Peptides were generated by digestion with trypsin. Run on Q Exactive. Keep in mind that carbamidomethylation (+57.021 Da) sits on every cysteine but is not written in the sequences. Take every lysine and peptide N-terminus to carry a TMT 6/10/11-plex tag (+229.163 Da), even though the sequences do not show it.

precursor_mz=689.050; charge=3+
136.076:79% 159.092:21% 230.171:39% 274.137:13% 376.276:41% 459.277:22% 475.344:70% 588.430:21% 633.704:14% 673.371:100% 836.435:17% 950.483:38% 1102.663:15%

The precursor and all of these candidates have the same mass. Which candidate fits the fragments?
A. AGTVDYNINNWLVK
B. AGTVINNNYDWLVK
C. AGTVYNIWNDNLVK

It is A, AGTVDYNINNWLVK.

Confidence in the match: 99%
Explained peaks: 376.276 [y_1 +K], 475.344 [y_2 +V], 588.430 [y_3 +L], 459.277 [b_3 +AGT], 673.371 [b_5 +VD], 836.435 [b_6 +Y], 950.483 [b_7 +N], 136.076 [imm. Y], 159.092 [imm. W], 230.171 [tag ion]